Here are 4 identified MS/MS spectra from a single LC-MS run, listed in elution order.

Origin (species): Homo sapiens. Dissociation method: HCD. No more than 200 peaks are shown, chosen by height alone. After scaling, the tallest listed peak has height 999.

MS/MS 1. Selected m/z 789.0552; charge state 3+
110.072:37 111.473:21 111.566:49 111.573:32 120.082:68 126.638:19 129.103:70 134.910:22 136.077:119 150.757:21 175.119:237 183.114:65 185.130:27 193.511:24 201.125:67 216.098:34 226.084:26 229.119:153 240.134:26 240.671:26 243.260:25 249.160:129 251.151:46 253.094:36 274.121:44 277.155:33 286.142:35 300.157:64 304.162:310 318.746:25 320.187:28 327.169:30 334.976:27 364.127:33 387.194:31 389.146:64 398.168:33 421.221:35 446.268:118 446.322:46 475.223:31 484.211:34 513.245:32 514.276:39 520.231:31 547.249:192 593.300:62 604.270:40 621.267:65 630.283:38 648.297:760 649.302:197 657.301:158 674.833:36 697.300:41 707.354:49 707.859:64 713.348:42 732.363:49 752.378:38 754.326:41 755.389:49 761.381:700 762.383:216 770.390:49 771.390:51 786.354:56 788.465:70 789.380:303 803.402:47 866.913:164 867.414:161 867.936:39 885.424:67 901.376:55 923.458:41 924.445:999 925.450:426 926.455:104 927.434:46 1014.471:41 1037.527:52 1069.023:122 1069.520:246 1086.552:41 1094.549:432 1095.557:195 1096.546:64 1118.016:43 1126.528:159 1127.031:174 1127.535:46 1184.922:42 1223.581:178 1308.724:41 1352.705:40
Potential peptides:
1) IDGSFLHDEKEGIYITNEER (confident)
Annotation: 175.119 -> y1; 304.162 -> y2; 547.249 -> y4; 648.297 -> y5; 761.381 -> y6; 924.445 -> y7; 1037.527 -> y8; 1094.549 -> y9; 1223.581 -> y10; 866.913 -> y14++; 923.458 -> y15++; 1069.023 -> y18++; 1126.528 -> y19++; 229.119 -> b2; 286.142 -> b3; 770.390 -> b7; 885.424 -> b8; 630.283 -> y5-H2O; 732.363 -> y12-NH3++; 1118.016 -> y19-NH3++; 752.378 -> b7-H2O; 201.125 -> a2; 216.098 -> int. TN; 249.160 -> int. IY-CO; 251.151 -> int. LH; 253.094 -> int. HD; 277.155 -> int. IY; 300.157 -> int. EGI; 513.245 -> int. FLHD; 110.072 -> H immonium; 120.082 -> F immonium; 136.077 -> Y immonium; 649.302 -> y5 isotope; 762.383 -> y6 isotope; 867.414 -> y14++ isotope; 925.450 -> y7 isotope; 926.455 -> y7 2nd isotope; 1069.520 -> y18++ isotope; 1095.557 -> y9 isotope; 1127.031 -> y19++ isotope; 1127.535 -> y19++ 2nd isotope

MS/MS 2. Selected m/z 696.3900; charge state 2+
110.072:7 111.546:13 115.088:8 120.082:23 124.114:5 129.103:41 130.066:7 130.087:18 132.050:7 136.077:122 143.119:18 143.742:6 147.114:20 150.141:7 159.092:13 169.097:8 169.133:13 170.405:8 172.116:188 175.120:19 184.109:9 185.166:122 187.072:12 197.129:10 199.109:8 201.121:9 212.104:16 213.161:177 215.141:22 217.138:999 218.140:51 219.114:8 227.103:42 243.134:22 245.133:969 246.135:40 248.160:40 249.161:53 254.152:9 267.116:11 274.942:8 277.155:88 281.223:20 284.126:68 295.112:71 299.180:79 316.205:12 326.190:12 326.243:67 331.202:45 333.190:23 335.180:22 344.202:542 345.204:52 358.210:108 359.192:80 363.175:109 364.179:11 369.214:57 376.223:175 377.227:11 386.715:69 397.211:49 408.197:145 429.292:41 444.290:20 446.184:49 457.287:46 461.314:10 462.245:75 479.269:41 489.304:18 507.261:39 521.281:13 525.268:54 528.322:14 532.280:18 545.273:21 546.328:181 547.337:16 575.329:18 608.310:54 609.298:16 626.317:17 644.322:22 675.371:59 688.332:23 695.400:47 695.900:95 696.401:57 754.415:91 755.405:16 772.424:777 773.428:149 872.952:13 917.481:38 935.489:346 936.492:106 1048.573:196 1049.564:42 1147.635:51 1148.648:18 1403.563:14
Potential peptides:
1) MLVLYPEGIQTK (confident)
Annotation: 147.114 -> y1; 248.160 -> y2; 376.223 -> y3; 489.304 -> y4; 546.328 -> y5; 675.371 -> y6; 772.424 -> y7; 386.715 -> y7++; 935.489 -> y8; 1048.573 -> y9; 1147.635 -> y10; 245.133 -> b2; 344.202 -> b3; 457.287 -> b4; 129.103 -> y1-H2O; 130.087 -> y1-NH3; 358.210 -> y3-H2O; 359.192 -> y3-NH3; 528.322 -> y5-H2O; 754.415 -> y7-H2O; 755.405 -> y7-NH3; 917.481 -> y8-H2O; 326.190 -> b3-H2O; 217.138 -> a2; 316.205 -> a3; 429.292 -> a4; 185.166 -> int. LV-CO; 187.072 -> int. EG; 199.109 -> int. PE-CO; 213.161 -> int. LV; 227.103 -> int. PE; 249.161 -> int. LY-CO; 277.155 -> int. LY; 284.126 -> int. PEG; 326.243 -> int. LVL; 397.211 -> int. PEGI; 525.268 -> int. PEGIQ; 626.317 -> int. PEGIQT; 136.077 -> Y immonium; 218.140 -> a2 isotope; 246.135 -> b2 isotope; 345.204 -> b3 isotope; 377.227 -> y3 isotope; 773.428 -> y7 isotope; 936.492 -> y8 isotope; 1148.648 -> y10 isotope

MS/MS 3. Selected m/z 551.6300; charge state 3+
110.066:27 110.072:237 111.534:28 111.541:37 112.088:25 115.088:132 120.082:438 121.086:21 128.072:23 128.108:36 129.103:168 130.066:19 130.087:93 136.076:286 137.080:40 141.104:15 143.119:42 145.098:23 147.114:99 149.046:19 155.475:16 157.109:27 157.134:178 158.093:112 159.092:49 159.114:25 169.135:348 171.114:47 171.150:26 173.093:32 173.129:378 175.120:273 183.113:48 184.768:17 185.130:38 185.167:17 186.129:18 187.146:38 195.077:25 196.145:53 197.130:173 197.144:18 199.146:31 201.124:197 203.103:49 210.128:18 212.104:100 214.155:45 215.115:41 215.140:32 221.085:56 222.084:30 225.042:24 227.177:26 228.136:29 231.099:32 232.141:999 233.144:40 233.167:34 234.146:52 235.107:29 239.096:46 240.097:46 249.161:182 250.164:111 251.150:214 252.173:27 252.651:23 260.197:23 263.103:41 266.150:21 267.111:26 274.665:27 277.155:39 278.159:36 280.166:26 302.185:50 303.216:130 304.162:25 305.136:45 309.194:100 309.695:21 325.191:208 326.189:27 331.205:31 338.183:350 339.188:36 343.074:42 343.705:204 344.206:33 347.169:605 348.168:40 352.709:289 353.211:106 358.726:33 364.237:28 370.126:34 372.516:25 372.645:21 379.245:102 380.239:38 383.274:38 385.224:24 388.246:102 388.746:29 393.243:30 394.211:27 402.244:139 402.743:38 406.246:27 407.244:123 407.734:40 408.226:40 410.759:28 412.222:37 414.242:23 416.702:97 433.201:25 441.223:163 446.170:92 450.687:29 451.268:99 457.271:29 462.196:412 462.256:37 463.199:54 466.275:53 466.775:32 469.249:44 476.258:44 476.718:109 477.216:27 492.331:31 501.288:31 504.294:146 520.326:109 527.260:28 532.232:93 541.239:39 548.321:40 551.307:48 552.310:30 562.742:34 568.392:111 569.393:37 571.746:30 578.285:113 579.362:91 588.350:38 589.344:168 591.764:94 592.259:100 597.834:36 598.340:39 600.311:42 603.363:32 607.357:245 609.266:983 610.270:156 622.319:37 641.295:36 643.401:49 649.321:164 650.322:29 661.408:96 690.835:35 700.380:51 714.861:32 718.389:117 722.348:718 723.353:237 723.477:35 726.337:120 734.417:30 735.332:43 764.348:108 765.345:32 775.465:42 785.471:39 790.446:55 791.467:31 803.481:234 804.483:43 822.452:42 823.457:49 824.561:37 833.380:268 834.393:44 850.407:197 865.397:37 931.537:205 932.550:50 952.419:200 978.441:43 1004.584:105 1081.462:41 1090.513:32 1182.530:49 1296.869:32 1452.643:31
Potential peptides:
1) RLHLSPVQIFDDGR (fairly confident)
Annotation: 175.120 -> y1; 232.141 -> y2; 347.169 -> y3; 462.196 -> y4; 609.266 -> y5; 305.136 -> y5++; 722.348 -> y6; 850.407 -> y7; 407.244 -> b3; 520.326 -> b4; 607.357 -> b5; 352.709 -> b6++; 803.481 -> b7; 402.244 -> b7++; 931.537 -> b8; 466.275 -> b8++; 157.109 -> y1-H2O; 158.093 -> y1-NH3; 215.115 -> y2-NH3; 833.380 -> y7-NH3; 416.702 -> y7-H2O++; 589.344 -> b5-H2O; 343.705 -> b6-H2O++; 785.471 -> b7-H2O; 393.243 -> b7-H2O++; 457.271 -> b8-H2O++; 169.135 -> int. PV-CO; 173.129 -> int. LS-CO; 183.113 -> int. LS-H2O; 197.130 -> int. PV; 201.124 -> int. LS; 235.107 -> int. FD-CO; 251.150 -> int. LH; 263.103 -> int. FD; 338.183 -> int. HLS; 364.237 -> int. LHL; 412.222 -> int. SPVQ; 451.268 -> int. LHLS; 110.072 -> H immonium; 112.088 -> R-NH3 immonium; 120.082 -> F immonium; 121.086 -> F immonium isotope; 233.144 -> y2 isotope; 339.188 -> int. HLS isotope; 344.206 -> b6-H2O++ isotope; 348.168 -> y3 isotope; 353.211 -> b6++ isotope; 402.743 -> b7++ isotope; 463.199 -> y4 isotope; 466.775 -> b8++ isotope; 610.270 -> y5 isotope; 723.353 -> y6 isotope; 804.483 -> b7 isotope

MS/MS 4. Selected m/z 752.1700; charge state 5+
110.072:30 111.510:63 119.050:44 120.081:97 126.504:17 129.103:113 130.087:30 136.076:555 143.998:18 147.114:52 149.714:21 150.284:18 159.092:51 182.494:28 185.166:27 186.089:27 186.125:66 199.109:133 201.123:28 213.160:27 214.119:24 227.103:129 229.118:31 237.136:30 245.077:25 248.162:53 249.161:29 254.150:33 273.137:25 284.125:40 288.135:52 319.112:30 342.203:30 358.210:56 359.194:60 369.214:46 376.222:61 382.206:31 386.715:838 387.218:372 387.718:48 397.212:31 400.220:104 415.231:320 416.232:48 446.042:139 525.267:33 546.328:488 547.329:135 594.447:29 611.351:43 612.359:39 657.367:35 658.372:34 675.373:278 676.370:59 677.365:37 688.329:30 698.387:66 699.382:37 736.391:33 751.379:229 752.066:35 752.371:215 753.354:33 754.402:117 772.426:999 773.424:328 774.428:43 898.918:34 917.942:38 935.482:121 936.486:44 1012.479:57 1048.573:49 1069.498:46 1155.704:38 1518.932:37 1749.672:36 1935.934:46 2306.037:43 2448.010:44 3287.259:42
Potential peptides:
1) KWTLHLRNMSC[Carbamidomethyl]SVSGRYEC[Carbamidomethyl]MLVLYPEGIQTK (fairly confident)
Annotation: 147.114 -> y1; 248.162 -> y2; 376.222 -> y3; 546.328 -> y5; 675.373 -> y6; 772.426 -> y7; 386.715 -> y7++; 935.482 -> y8; 1048.573 -> y9; 129.103 -> y1-H2O; 130.087 -> y1-NH3; 358.210 -> y3-H2O; 359.194 -> y3-NH3; 657.367 -> y6-H2O; 185.166 -> int. LV-CO; 199.109 -> int. PE-CO; 213.160 -> int. LV; 227.103 -> int. PE; 284.125 -> int. PEG; 288.135 -> int. WT; 397.212 -> int. PEGI; 400.220 -> int. GIQT; 525.267 -> int. PEGIQ; 110.072 -> H immonium; 136.076 -> Y immonium; 159.092 -> W immonium; 387.218 -> y7++ isotope; 387.718 -> y7++ 2nd isotope; 547.329 -> y5 isotope; 773.424 -> y7 isotope; 774.428 -> y7 2nd isotope; 936.486 -> y8 isotope